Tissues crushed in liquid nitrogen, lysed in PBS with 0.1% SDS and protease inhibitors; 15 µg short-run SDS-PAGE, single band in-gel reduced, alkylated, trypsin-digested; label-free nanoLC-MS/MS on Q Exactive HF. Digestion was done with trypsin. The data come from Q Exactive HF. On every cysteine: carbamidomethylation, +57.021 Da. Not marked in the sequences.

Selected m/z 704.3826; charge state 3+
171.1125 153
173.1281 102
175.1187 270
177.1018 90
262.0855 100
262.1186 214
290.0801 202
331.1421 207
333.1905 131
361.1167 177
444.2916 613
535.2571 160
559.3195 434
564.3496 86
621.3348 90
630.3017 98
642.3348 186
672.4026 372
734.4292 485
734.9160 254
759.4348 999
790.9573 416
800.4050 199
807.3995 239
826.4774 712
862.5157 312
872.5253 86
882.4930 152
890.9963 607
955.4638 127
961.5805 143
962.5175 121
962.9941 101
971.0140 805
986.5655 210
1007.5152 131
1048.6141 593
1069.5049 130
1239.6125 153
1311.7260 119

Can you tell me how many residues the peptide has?
Number of residues: 19.

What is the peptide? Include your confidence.
1. GICEAIRPLDNLSIDGLVR: high, 99%

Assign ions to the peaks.
175.12  y1
444.29  y4
559.32  y5
672.40  y6
759.43  y7
872.53  y8
986.57  y9
1311.73  y12
790.96  y14^2
826.48  y15^2
891.00  y16^2
971.01  y17^2
171.11  b2
331.14  b3
800.41  b7
1239.61  b11
882.49  y16-NH3^2
262.09  int. CE-CO
290.08  int. CE
361.12  int. CEA
Probably co-isolated: GFGVSVQGIIIYR (2+), giving b3 262.12, y4 564.35, y7 862.52, y8 961.58, y9 1048.61